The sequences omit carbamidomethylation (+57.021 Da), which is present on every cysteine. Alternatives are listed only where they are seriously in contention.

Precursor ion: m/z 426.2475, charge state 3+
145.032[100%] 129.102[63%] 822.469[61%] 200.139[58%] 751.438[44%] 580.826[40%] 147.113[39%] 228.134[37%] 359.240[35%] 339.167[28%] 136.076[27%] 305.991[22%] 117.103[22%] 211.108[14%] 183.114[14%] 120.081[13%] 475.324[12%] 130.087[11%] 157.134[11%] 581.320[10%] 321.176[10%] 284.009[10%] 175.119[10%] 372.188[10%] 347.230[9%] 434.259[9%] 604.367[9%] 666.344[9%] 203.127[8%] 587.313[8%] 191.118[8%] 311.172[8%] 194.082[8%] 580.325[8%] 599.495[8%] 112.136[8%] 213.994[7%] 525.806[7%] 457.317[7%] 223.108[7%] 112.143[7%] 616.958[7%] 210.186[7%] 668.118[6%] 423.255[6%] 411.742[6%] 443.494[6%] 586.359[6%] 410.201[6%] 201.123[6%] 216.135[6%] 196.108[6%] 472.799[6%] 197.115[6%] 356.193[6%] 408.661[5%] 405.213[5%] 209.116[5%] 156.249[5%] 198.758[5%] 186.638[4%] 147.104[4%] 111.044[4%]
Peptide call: VQNLAFEKTVK (very high)
Mods: none; Formula: C58H97N15O17; Calculated monoisotopic mass: 1275.7187 Da; Error: +1.6 ppm; Bond coverage: 7 of 10; Source protein: Protein phosphatase 1 regulatory subunit 3B (PPP1R3B, Q86XI6); Protein's organism: Homo sapiens; Observed mass: 1275.721 Da; Residues whose order the peaks leave open: V1-Q2, N3-L4, T9-V10
Matched peaks:
  147.113 y1+
  347.230 y3+
  475.324 y4+
  604.367 y5+
  751.438 y6+
  822.469 y7+
  411.742 y7++
  228.134 b2+
  129.102 y1-H2O+
  130.087 y1-NH3+
  457.317 y4-H2O+
  586.359 y5-H2O+
  580.325 y10-H2O++
  580.826 y10-NH3++
  211.108 b2-NH3+
  200.139 a2+
  356.193 internal QNL
  405.213 internal FEK
  120.081 Imm-F

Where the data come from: Sample origin: Homo sapiens. Cleavage enzyme: trypsin. The data were collected using HCD fragmentation.